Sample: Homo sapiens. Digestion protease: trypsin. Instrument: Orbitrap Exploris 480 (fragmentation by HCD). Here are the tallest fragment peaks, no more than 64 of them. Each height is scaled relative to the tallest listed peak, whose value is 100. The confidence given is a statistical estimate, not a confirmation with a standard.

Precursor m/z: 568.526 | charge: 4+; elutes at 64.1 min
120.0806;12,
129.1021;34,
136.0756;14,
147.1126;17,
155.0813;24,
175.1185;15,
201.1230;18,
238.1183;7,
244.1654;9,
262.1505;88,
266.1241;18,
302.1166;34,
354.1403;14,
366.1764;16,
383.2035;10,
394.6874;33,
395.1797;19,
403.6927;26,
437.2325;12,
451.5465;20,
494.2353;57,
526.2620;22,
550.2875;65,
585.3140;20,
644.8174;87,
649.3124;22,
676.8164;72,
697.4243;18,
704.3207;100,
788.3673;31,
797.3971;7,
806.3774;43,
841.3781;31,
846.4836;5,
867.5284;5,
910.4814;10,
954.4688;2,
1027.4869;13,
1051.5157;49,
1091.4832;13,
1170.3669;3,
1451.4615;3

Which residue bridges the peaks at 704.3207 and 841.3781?
The interval measures 137.0574 and matches histidine (H), residue mass 137.0589.

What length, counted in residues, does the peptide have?
A total of 20 residues.

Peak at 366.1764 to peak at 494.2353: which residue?
A difference of 128.0589 is observed; it matches glutamine (Q), residue mass 128.0586.

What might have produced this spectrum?
DLHQPNTIPGM[Oxidation]PLHPETDSR 0.99

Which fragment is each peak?
mz,ion
155.0813,int. PG
175.1185,y1+
201.1230,a2+
262.1505,y2+
266.1241,int. HQ
302.1166,int. PGM[Oxidation]
366.1764,b3+
394.6874,b7-H2O++
395.1797,b7-NH3++
403.6927,b7++
451.5465,y12+++
494.2353,b4+
526.2620,y9++
644.8174,y12-CH4SO++
649.3124,int. PGM[Oxidation]PLH
676.8164,y12++
704.3207,y6+
788.3673,b7-H2O+
806.3774,b7+
841.3781,y7+
954.4688,y8+
1051.5157,y9+

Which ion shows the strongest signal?
The m/z 704.3207 peak is y6+, meaning the last 6 residues (PETDSR), charge 1+.

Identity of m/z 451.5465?
Ion y12+++ is the peak at m/z 451.5465: the last 12 residues (PGMPLHPETDSR), charge 3+.